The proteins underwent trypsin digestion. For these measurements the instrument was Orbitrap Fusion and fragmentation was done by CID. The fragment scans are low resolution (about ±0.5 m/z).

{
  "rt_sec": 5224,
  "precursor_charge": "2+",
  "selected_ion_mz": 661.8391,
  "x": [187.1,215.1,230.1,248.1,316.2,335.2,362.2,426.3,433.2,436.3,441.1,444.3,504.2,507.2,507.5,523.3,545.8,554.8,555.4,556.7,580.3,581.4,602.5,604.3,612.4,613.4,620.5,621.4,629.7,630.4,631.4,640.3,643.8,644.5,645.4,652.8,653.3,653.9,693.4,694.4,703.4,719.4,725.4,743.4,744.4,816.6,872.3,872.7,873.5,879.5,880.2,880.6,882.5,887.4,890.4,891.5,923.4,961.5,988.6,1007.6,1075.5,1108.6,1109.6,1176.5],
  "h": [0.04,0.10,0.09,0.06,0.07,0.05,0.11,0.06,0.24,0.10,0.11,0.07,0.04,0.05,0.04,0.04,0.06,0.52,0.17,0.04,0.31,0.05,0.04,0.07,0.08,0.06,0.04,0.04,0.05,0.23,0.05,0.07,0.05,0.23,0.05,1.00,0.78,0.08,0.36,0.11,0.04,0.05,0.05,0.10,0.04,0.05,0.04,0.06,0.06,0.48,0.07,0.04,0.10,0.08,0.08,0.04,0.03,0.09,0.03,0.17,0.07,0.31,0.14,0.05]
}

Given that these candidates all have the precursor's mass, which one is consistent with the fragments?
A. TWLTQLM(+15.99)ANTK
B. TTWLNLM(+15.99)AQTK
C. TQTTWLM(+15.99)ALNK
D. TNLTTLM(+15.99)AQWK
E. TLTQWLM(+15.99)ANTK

E

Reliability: 0.99
Fragment ions: a2 at 187.1, b2 at 215.1, y2-18 at 230.1, y2 at 248.1, b3 at 316.2, y3 at 362.2, b4-18 at 426.3, y4 at 433.2, b4 at 444.3, y8^2+ at 504.2, y9^2+ at 554.8, y5 at 580.3, y5 isotope at 581.4, b5-18 at 612.4, b5 at 630.4, b5 isotope at 631.4, precursor-18^2+ at 652.8, y6 at 693.4, y6 isotope at 694.4, b6-18 at 725.4, b6 at 743.4, b6 isotope at 744.4, y7 at 879.5, b7 at 890.4, b7 isotope at 891.5, b8 at 961.5, y8 at 1007.6, b9 at 1075.5, y9 at 1108.6, y9 isotope at 1109.6, b10 at 1176.5